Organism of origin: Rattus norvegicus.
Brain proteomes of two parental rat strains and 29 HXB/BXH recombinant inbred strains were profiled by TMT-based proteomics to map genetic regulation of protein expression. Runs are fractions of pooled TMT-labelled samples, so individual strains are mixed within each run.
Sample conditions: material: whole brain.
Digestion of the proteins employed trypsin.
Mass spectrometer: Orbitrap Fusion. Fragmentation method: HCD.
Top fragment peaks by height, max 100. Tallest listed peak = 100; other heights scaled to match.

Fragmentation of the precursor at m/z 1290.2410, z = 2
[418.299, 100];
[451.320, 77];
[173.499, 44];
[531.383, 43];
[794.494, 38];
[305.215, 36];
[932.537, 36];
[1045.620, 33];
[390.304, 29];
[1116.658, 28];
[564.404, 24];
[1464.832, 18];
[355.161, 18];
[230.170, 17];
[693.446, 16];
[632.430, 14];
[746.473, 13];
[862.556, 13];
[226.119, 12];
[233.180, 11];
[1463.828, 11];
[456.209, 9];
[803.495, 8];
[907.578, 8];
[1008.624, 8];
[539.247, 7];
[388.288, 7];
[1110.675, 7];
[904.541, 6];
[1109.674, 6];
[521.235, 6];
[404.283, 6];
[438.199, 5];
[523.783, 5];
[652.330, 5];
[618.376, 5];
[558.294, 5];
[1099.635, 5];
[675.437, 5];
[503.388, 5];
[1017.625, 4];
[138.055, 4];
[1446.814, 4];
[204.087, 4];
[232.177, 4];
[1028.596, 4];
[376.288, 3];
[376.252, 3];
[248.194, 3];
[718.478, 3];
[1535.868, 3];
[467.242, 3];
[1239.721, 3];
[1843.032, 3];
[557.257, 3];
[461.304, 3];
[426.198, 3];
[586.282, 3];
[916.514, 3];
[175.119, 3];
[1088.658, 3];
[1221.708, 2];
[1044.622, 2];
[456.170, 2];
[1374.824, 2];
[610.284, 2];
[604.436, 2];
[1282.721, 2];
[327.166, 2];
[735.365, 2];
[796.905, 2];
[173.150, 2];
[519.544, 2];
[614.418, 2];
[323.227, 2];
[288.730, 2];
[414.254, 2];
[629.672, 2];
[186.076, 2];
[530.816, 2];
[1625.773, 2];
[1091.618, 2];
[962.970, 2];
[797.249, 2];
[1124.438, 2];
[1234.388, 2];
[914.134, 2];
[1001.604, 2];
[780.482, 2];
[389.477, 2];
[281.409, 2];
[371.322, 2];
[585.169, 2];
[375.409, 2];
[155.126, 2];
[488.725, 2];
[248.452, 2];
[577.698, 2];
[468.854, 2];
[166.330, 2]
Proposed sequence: (+304.21)-IITNGELAPQETTITEIK(+304.21)
Confidence: high
Chemical formula: C102[13C]14H197N23[15N]4O37
Monoisotopic mass: 2578.4715 Da
Backbone bonds with an ion: 15 of 17
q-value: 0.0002
Species: Rattus norvegicus
Measured neutral mass: 2578.467 Da
Stretches of unproven order: P9-E11
Peak labels: 226.12 [int PQ] | 305.22 [intact tag] | 355.16 [int PQE] | 390.30 [a1] | 418.30 [b1] | 426.20 [int APQE] | 451.32 [y1] | 456.21 [int PQET] | 503.39 [a2] | 531.38 [b2] | 557.26 [int PQETT] | 564.40 [y2] | 604.44 [a3] | 614.42 [b3-18] | 632.43 [b3] | 675.44 [y3-18] | 693.45 [y3] | 718.48 [a4] | 746.47 [b4] | 794.49 [y4] | 803.50 [b5] | 904.54 [a6] | 907.58 [y5] | 932.54 [b6] | 1008.62 [y6] | 1017.63 [a7] | 1028.60 [b7-17] | 1045.62 [b7] | 1088.66 [a8] | 1099.64 [b8-17] | 1109.67 [y7] | 1110.68 [y7 13C] | 1116.66 [b8] | 1446.81 [y10-17] | 1463.83 [y10] | 1464.83 [y10 13C]